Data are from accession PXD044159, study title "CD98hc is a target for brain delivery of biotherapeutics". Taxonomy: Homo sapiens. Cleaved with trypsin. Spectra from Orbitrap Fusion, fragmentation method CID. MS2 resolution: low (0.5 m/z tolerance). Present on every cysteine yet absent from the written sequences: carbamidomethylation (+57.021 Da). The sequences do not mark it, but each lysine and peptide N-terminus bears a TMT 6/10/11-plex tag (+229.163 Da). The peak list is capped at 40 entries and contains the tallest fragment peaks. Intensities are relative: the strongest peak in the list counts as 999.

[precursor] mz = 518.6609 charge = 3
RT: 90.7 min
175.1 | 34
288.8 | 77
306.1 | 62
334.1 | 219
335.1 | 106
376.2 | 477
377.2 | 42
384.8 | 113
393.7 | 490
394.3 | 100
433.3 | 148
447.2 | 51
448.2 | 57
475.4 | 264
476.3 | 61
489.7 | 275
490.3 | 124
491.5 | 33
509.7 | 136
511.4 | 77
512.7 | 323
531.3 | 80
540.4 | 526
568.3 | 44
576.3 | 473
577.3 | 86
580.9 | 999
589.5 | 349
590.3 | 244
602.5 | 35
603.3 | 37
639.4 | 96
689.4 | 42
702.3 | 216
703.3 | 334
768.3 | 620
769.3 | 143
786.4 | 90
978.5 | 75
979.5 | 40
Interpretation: PLGAAEPITVK - 0.99
Modifications: only the fixed ones
Molecular formula: C66[13C]8H126N14[15N]2O19
Calculated mass: 1552.9594 Da
Error: +0.9 ppm
Explained intensity: 76%
Bond coverage: 7 of 10
Source protein: ELAV-like protein 3 (ELAVL3, Q14576)
Taxon: Homo sapiens
Neutral mass: 1552.961 Da
Residues whose order the peaks leave open: P1-A4
Fragment annotation:
288.8 → y3++
376.2 → y1
377.2 → y1 13C
384.8 → b6++ or y5-H2O++
393.7 → y5++
433.3 → b7++
475.4 → y2
476.3 → y2 13C
489.7 → b8++
512.7 → parent-H2O+++
531.3 → b9-H2O++
540.4 → b9++
568.3 → b4
576.3 → y3
577.3 → y3 13C
580.9 → b10-H2O++
589.5 → b10++
639.4 → b5
689.4 → y4
768.3 → b6
769.3 → b6 13C
786.4 → y5
978.5 → b8
979.5 → b8 13C